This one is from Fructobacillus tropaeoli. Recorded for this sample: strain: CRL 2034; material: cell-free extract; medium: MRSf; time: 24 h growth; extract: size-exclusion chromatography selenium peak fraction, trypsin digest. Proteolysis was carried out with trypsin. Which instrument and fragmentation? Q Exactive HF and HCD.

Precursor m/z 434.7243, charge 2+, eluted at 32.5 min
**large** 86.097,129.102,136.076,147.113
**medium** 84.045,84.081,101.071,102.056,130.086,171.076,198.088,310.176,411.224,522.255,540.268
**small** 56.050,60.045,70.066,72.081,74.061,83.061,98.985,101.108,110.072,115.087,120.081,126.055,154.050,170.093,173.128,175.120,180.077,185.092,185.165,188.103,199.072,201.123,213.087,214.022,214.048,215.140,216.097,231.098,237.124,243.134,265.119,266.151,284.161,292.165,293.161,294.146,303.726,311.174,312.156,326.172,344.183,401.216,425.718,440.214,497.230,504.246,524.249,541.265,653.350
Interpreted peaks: {"y1 +K": 147.113, "y2 +Y": 310.176, "y3 +T": 411.224, "y4 +E": 540.268, "y5 +L": 653.350, "b2 +QS": 216.097, "y1-H2O": 129.102, "y1-NH3": 130.086, "y2-H2O": 292.165, "y4-H2O": 522.255, "b2-H2O": 198.088, "b2-NH3": 199.072, "b3-H2O": 311.174, "b3-NH3": 312.156, "b4-H2O": 440.214, "b5-H2O": 541.265, "a1": 101.071, "a2": 188.103, "precursor-H2O++": 425.718, "int. SL-CO": 173.128, "int. SL": 201.123, "int. ET-H2O": 213.087, "int. LE-CO": 215.140, "int. ET": 231.098, "int. TY-CO": 237.124, "int. LE": 243.134, "int. TY": 265.119, "int. LET-H2O": 326.172, "int. LET": 344.183, "imm(S)": 60.045, "imm(T)": 74.061, "imm(E-H2O)": 84.045, "imm(K-NH3)": 84.081, "imm(L/I)": 86.097, "imm(K)": 101.108, "imm(E)": 102.056, "imm(Y)": 136.076}
First choice: QSLETYK - 0.99
Modifications: none; Intensity explained: 84%; Cleavages seen: 5 of 6; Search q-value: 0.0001; Protein match: Universal stress protein UspA (FTRO_0040140, A0A3F3HEM5); Residues: 68-74; Precursor neutral mass: 867.434 Da; Residues the ladder does not order: Q1-S2